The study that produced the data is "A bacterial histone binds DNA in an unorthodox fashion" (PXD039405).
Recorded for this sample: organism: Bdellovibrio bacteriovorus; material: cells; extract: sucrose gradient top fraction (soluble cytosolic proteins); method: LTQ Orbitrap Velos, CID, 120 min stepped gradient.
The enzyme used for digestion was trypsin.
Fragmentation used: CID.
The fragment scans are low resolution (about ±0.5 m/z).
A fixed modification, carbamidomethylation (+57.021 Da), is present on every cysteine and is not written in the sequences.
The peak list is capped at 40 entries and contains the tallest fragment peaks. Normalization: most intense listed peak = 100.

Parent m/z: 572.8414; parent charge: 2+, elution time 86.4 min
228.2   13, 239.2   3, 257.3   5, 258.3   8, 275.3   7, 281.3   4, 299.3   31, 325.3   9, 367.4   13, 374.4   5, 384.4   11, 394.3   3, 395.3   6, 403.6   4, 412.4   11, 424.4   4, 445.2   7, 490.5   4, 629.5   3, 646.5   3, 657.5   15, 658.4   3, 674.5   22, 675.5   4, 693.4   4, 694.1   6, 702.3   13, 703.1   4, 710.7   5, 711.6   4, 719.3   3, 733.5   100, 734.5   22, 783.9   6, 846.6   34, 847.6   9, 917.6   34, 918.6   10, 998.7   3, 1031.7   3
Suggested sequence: INALYVPVQK - near certain
Molecular formula: C54H89N13O14
Calculated mass: 1143.6652 Da
Precursor error: +2.7 ppm
Share of listed intensity explained: 83%
Source protein: Uncharacterized protein (B9G79_00900, A0A1Z3NCZ7)
Position in protein: 126-135
Neutral mass: 1143.668 Da
Fragment ions:
* 733.5 = y6
* 917.6 = y8
* 846.6 = y7
* 299.3 = b3
* 734.5 = y6 isotope
* 674.5 = b6
* 657.5 = b6-NH3
* 367.4 = y6++
* 228.2 = b2
* 412.4 = b4
* 384.4 = a4
* 918.6 = y8 isotope
* 847.6 = y7 isotope
* 258.3 = y2-NH3
* 275.3 = y2
* 395.3 = b4-NH3
* 374.4 = y3
* 257.3 = y2-H2O
* 675.5 = b6 isotope
* 281.3 = b3-H2O
* 1031.7 = y9
* 998.7 = b9
* 658.4 = b6-NH3 isotope
* 646.5 = a6
* 394.3 = b4-H2O